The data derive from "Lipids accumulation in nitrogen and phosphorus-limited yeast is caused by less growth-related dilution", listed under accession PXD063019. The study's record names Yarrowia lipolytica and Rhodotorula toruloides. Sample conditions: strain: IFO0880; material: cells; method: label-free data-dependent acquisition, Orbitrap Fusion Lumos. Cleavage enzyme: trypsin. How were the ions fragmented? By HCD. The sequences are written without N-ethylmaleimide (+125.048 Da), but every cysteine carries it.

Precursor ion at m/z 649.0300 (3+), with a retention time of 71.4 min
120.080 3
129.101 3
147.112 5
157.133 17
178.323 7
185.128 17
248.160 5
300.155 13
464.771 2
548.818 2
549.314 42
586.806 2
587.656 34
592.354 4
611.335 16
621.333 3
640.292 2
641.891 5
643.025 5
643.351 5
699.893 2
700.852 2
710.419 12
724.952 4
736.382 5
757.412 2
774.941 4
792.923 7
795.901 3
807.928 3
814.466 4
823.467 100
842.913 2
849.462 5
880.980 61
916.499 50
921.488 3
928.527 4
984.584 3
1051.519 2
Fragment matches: y1-18 129.101 | y1 147.112 | a2 157.133 | b2 185.128 | y2 248.160 | b3 300.155 | y8^2 464.771 | y14^3 549.314 | y15^3 587.656 | y10^2 592.354 | y16^3 611.335 | y11^2 641.891 | precursor-18^3 643.025 | precursor-17^3 643.351 | y12^2 710.419 | b13^2 736.382 | y13^2 774.941 | b14^2 792.923 | y14^2 823.467 | b15^2 849.462 | y15^2 880.980 | y16^2 916.499 | y8 928.527
Candidate: IADPEHVRVPVEELLTK
How sure: 0.99
Alternative assignments: -
Molecular formula: C87H145N23O27
Precursor mass error: +0.1 ppm
Share of listed intensity explained: 89%
Backbone bonds with an ion: 12 of 16
Protein: Lincomycin-condensing protein lmbA (FGENESH: predicted gene_12.279, A0A0K3CMQ4)
Organism: Rhodotorula toruloides
Precursor neutral mass: 1944.068 Da